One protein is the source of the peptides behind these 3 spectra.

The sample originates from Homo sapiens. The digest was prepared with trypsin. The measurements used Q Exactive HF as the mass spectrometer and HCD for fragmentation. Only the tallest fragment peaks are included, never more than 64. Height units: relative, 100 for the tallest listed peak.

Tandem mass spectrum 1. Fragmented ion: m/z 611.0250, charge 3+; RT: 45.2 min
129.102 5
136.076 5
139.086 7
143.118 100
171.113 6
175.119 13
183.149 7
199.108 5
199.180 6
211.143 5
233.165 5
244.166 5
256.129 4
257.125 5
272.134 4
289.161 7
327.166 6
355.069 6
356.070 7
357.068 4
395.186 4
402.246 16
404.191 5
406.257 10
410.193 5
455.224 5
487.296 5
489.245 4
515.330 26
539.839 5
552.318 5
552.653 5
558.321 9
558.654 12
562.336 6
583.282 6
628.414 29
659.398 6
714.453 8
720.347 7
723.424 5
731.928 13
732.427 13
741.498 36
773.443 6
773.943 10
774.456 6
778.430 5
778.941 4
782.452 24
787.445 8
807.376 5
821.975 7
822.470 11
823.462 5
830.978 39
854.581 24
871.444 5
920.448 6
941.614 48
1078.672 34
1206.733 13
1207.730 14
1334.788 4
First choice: [Carbamidomethyl]-LPTGAQQHSILLLLNR, 90%
Peak labels:
- 143.118: a1
- 171.113: b1
- 175.119: y1
- 199.108: internal-PT
- 256.129: internal-PTG
- 257.125: internal-QQ
- 272.134: y2-NH3
- 289.161: y2
- 327.166: internal-PTGA
- 402.246: y3
- 455.224: internal-PTGAQ
- 489.245: b9++
- 515.330: y4
- 539.839: y9++
- 583.282: internal-PTGAQQ
- 628.414: y5
- 731.928: y13++
- 732.427: y13++ iso1
- 741.498: y6
- 773.443: y14-H2O++
- 773.943: y14-NH3++
- 782.452: y14++
- 821.975: y15-H2O++
- 822.470: y15-NH3++
- 830.978: y15++
- 854.581: y7
- 941.614: y8
- 1078.672: y9
- 1206.733: y10
- 1207.730: y10 iso1
- 1334.788: y11

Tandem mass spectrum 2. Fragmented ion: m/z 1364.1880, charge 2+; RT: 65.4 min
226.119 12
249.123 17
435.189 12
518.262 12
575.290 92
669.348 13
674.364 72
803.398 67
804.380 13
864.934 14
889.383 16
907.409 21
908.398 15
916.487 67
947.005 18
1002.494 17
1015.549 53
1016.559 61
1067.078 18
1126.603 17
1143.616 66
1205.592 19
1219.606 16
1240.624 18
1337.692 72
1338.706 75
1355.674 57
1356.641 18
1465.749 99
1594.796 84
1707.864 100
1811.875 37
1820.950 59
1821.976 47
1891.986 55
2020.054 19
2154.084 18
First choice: TFADC[Carbamidomethyl]IQALLEQH[Carbamidomethyl]QVLEVGGNTAR, 90%
Peak labels:
- 249.123: b2
- 435.189: b4
- 518.262: y5
- 575.290: y6
- 669.348: y12++
- 674.364: y7
- 803.398: y8
- 889.383: b8-H2O
- 907.409: b8
- 916.487: y9
- 1015.549: y10
- 1016.559: y10 iso1
- 1067.078: y19++
- 1126.603: y11-NH3
- 1143.616: y11
- 1337.692: y12
- 1338.706: y12 iso1
- 1355.674: parent-NH3++
- 1465.749: y13
- 1594.796: y14
- 1707.864: y15
- 1811.875: b15
- 1820.950: y16
- 1891.986: y17
- 2020.054: y18

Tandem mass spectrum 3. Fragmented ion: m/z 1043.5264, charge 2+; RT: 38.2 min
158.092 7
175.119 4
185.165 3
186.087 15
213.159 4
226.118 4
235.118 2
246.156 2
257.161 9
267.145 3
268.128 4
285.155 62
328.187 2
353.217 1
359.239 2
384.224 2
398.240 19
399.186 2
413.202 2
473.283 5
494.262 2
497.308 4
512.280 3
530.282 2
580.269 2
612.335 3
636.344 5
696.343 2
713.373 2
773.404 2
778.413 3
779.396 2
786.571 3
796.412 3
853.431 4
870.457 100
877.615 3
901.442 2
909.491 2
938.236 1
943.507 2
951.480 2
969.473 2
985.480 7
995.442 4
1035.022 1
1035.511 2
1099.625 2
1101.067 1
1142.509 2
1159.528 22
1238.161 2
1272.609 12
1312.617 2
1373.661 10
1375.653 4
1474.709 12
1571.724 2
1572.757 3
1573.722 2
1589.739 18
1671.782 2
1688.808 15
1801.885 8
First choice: NAVIVDTTIC[Propionamide]DPHYNLAR, 90%
Peak labels:
- 158.092: a2
- 175.119: y1
- 185.165: internal-VI-CO
- 186.087: b2
- 213.159: internal-VI
- 235.118: internal-PH
- 246.156: y2
- 257.161: a3
- 267.145: b3-H2O
- 268.128: b3-NH3
- 285.155: b3
- 328.187: internal-IVD
- 359.239: y3
- 398.240: b4
- 473.283: y4
- 497.308: b5
- 580.269: y9++
- 612.335: b6
- 636.344: y5
- 696.343: internal-PHYNLA
- 773.404: y6
- 796.412: b8-H2O
- 853.431: y7-NH3
- 870.457: y7
- 901.442: y15++
- 985.480: y8
- 1142.509: y9-NH3
- 1159.528: y9
- 1272.609: y10
- 1373.661: y11
- 1474.709: y12
- 1571.724: y13-H2O
- 1589.739: y13
- 1671.782: y14-NH3
- 1688.808: y14
- 1801.885: y15

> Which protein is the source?
General transcription factor 3C polypeptide 1 (GTF3C1, Q12789).